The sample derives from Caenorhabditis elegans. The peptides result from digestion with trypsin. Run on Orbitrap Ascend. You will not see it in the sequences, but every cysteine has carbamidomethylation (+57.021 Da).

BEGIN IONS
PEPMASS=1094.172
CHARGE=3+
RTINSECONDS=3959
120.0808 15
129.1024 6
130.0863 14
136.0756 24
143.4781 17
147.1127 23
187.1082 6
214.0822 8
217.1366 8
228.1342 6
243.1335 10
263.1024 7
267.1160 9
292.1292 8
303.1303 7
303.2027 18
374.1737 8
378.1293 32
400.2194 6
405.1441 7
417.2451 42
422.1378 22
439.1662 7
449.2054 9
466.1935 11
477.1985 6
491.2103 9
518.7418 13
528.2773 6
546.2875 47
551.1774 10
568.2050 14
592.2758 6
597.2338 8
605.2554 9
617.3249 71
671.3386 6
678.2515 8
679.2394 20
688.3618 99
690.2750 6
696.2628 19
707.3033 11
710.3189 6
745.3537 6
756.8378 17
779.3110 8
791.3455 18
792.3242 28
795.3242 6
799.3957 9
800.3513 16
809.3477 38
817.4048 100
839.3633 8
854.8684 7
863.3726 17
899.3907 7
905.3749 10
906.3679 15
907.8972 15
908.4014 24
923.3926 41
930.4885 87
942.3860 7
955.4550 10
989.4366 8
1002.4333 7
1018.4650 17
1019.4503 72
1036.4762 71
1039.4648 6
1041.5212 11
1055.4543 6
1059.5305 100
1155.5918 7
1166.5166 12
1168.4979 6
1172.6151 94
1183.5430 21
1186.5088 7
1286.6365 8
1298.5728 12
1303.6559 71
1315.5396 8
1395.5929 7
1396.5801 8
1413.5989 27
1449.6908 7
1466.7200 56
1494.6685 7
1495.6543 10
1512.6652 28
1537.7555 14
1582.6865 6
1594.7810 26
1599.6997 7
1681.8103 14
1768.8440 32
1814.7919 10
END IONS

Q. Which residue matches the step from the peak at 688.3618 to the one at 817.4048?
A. The distance between the peaks is 129.0430, which fits the residue mass of glutamate (E), 129.0426.

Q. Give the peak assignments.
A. {"120.0808": "Imm-F", "129.1024": "y1-18", "130.0863": "y1-17", "136.0756": "Imm-Y", "147.1127": "y1", "187.1082": "internal VS", "228.1342": "internal LN", "243.1335": "internal LE", "263.1024": "internal FD", "292.1292": "b2", "303.1303": "internal SSGA", "303.2027": "y3", "374.1737": "internal MLE", "378.1293": "internal FDD", "400.2194": "y4-17", "405.1441": "internal M(ox)EQ", "417.2451": "y4", "422.1378": "b3-17", "439.1662": "b3", "477.1985": "internal FDDV", "491.2103": "internal IFDD", "528.2773": "y5-18", "546.2875": "y5", "551.1774": "b4-17", "568.2050": "b4", "617.3249": "y6", "671.3386": "y7-17", "678.2515": "b5-18", "679.2394": "b5-17", "688.3618": "y7", "696.2628": "b5", "745.3537": "b6-64", "791.3455": "b6-18", "792.3242": "b6-17", "799.3957": "y8-18", "809.3477": "b6", "817.4048": "y8", "905.3749": "b7-18", "906.3679": "b7-17", "923.3926": "b7", "930.4885": "y9", "1018.4650": "b8-18", "1019.4503": "b8-17", "1036.4762": "b8", "1041.5212": "y10-18", "1059.5305": "y10", "1155.5918": "y11-17", "1166.5166": "b9-17", "1172.6151": "y11", "1183.5430": "b9", "1286.6365": "y12-17", "1298.5728": "b10", "1303.6559": "y12", "1395.5929": "b11-18", "1396.5801": "b11-17", "1413.5989": "b11", "1449.6908": "y13-17", "1466.7200": "y13", "1494.6685": "b12-18", "1512.6652": "b12", "1537.7555": "y14", "1594.7810": "y15", "1599.6997": "b13", "1681.8103": "y16", "1768.8440": "y17", "1814.7919": "b16"}

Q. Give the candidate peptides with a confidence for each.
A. QYM(ox)EQLNIFDDVSSGAYMLELEAAENGVK 99%

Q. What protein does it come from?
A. Chromosome condensation protein dpy-27 (dpy-27, P48996), residues 35 to 63.

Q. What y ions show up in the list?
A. y1, y3, y4, y5, y6, y7, y8, y9, y10, y11, y12, y13, y14, y15, y16 and y17.

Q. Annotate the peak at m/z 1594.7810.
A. m/z 1594.7810 is identified as y15, representing the last 15 residues (GAYMLELEAAENGVK), charge 1+.